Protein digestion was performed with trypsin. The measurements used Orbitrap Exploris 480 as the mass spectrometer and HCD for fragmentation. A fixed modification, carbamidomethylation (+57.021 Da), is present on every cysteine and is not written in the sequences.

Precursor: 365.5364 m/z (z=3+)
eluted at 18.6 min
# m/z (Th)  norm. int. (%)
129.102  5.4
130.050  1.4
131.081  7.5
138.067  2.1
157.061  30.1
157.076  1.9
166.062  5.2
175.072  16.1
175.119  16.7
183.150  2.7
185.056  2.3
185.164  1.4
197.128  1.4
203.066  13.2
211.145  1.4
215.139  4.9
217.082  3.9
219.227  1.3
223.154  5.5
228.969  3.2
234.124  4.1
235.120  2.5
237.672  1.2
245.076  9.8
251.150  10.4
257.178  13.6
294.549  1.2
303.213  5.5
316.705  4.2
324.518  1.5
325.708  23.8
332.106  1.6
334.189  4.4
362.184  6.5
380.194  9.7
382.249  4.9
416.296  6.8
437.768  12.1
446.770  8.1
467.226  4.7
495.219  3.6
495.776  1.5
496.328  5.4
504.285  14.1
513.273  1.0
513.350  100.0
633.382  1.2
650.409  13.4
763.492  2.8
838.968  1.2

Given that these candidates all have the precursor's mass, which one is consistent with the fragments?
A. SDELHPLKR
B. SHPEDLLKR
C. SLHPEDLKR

Best fit: A

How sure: 0.99
Marked peaks:
ion	m/z
a2	175.072
y1	175.119
internal-PL-CO	183.150
b2-H2O	185.056
b2	203.066
internal-PL	211.145
internal-DE-CO	217.082
internal-LH-CO	223.154
internal-HP	235.120
internal-DE	245.076
internal-LH	251.150
y4++	257.178
y2	303.213
y5++	325.708
b3	332.106
internal-ELH-H2O	362.184
internal-ELH	380.194
y6++	382.249
y3	416.296
y7-H2O++	437.768
y7++	446.770
internal-DELH	495.219
y8-NH3++	495.776
y4-NH3	496.328
y8++	504.285
y4	513.350
y5-NH3	633.382
y5	650.409
y6	763.492